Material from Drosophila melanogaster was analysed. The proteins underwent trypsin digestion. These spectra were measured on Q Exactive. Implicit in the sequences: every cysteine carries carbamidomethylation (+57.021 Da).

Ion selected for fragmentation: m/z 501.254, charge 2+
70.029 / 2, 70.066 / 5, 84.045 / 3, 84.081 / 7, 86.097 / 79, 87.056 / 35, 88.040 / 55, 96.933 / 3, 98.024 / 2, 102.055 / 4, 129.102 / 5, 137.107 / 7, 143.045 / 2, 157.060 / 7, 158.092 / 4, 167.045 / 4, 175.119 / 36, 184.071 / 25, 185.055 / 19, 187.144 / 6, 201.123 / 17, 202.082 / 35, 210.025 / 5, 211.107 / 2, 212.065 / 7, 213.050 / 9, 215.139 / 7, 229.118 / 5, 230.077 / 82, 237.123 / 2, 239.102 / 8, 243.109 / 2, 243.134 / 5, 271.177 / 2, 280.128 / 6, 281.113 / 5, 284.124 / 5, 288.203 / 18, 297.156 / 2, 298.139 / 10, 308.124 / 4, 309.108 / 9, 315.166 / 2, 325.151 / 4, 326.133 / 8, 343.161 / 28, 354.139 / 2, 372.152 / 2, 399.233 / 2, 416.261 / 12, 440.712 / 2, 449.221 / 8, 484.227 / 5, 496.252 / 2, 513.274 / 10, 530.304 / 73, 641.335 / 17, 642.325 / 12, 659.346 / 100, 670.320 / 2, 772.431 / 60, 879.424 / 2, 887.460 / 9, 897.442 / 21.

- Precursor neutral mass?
  M = (m/z − 1.00728) × 2 = 1000.493 Da.

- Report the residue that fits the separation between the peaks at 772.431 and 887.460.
  Difference 115.029, in line with aspartate (D) (residue mass 115.027).

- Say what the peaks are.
  84.045: Imm-E-H2O
86.097: Imm-L/I
87.056: a1
88.040: Imm-D
102.055: Imm-E
158.092: y1-NH3
175.119: y1
201.123: internal-DL-CO
202.082: a2
212.065: b2-H2O
213.050: b2-NH3
215.139: internal-LE-CO
229.118: internal-DL
230.077: b2
243.109: internal-NQ
243.134: internal-LE
271.177: y2-NH3
288.203: y2
315.166: a3
325.151: b3-H2O
326.133: b3-NH3
343.161: b3
354.139: internal-ENQ-H2O
372.152: internal-ENQ
399.233: y3-NH3
416.261: y3
513.274: y4-NH3
530.304: y4
641.335: y5-H2O
642.325: y5-NH3
659.346: y5
772.431: y6
887.460: y7

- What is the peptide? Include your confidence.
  {"NDLENQLR": "99%"}

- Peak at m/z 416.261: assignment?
  At m/z 416.261: y3, corresponding to the last 3 residues (QLR), charge 1+.

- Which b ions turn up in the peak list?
  b2 and b3.